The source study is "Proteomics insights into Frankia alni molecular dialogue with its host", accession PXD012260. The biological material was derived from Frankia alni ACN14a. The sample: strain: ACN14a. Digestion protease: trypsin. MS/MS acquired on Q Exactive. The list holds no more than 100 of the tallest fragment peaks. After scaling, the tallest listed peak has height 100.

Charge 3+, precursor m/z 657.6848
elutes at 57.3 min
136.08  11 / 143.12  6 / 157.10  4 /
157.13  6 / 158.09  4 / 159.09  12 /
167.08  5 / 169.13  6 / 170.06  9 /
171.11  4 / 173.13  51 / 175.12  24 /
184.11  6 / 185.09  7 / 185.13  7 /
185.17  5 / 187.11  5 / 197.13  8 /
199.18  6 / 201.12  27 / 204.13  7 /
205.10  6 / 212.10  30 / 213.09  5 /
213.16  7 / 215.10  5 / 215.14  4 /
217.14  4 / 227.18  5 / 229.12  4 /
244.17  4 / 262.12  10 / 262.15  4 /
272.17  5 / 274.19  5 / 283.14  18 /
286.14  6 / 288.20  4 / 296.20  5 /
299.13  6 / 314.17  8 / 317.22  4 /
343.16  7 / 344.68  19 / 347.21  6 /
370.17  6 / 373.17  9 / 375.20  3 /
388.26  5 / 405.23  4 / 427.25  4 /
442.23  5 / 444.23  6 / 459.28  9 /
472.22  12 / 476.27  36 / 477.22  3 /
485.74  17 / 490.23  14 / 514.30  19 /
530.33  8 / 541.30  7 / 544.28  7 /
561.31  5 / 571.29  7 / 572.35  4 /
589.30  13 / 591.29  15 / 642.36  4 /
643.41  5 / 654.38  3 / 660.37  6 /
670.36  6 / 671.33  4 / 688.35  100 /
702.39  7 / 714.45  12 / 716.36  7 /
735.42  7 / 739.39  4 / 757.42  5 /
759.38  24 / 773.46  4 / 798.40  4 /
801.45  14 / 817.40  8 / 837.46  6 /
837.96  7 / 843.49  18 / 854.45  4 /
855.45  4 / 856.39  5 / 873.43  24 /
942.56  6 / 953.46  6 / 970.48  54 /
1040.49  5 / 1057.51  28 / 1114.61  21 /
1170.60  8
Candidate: FGGLDVVIISPNAPDAMVR, firm
Modifications: none
Error: +1.5 ppm
Precursor neutral mass: 1970.033 Da
Ions assigned: 175.12 = y(1), 274.19 = y(2), 405.23 = y(3), 476.27 = y(4), 591.29 = y(5), 688.35 = y(6), 344.68 = y(6) 2+, 759.38 = y(7), 873.43 = y(8), 970.48 = y(9), 485.74 = y(9) 2+, 1057.51 = y(10), 1170.60 = y(11), 205.10 = b(2), 262.12 = b(3), 375.20 = b(4), 490.23 = b(5), 589.30 = b(6), 801.45 = b(8), 158.09 = y(1)-NH3, 953.46 = y(9)-NH3, 1040.49 = y(10)-NH3, 472.22 = b(5)-H2O, 571.29 = b(6)-H2O, 670.36 = b(7)-H2O, 347.21 = a(4), 561.31 = a(6), 773.46 = a(8), 143.12 = int(GL-CO), 157.10 = int(SP-CO), 167.08 = int(SP-H2O), 171.11 = int(GL), 173.13 = int(IS-CO), 184.11 = int(PN-CO), 185.09 = int(SP), 185.17 = int(VI-CO), 187.11 = int(DV-CO), 199.18 = int(II-CO), 201.12 = int(IS), 212.10 = int(PN), 213.09 = int(PD), 213.16 = int(VI), 215.10 = int(DV), 227.18 = int(II), 229.12 = int(LD), 283.14 = int(PNA), 286.14 = int(GLD), 299.13 = int(SPN), 314.17 = int(DVV), 343.16 = int(GGLD), 370.17 = int(SPNA), 427.25 = int(LDVV)